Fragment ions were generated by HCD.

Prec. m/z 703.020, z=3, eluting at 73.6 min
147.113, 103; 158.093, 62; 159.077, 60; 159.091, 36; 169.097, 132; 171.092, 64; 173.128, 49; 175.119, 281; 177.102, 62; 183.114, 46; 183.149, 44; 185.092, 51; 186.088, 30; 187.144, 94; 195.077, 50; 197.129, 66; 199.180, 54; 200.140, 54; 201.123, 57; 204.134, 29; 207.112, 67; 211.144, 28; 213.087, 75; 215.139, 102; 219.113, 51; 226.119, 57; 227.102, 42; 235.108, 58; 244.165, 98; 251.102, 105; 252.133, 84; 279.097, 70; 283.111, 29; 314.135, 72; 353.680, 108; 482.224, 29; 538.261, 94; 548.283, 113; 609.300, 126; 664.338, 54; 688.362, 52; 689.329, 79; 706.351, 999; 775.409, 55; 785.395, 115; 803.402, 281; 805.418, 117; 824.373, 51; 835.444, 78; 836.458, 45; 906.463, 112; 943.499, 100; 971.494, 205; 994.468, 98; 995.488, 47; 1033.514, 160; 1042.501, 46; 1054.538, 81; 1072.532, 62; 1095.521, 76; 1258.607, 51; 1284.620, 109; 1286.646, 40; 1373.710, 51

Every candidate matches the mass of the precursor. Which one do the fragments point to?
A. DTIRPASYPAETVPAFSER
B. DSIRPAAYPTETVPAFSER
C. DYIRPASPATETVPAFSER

C, sequence DYIRPASPATETVPAFSER. Count of matched b and y ions: 9 for A, 10 for B and 13 for C.

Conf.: confident, 99%
Fragment ions: 158.093 is y1-NH3, 159.077 is int AS, 169.097 is int PA, 173.128 is int TV-CO, 175.119 is y1, 183.114 is int TV-H2O, 185.092 is int SP, 197.129 is int VP, 201.123 is int TV, 207.112 is int FS-CO, 219.113 is int AF, 235.108 is int FS, 251.102 is a2, 279.097 is b2, 353.680 is y6^2, 538.261 is y4, 548.283 is b4, 609.300 is y5, 689.329 is y6-NH3, 706.351 is y6, 775.409 is a7, 785.395 is b15^2, 803.402 is b7, 805.418 is y7, 906.463 is y8, 943.499 is a9, 971.494 is b9, 1054.538 is b10-H2O, 1072.532 is b10, 1284.620 is b12-H2O, 1286.646 is y12-H2O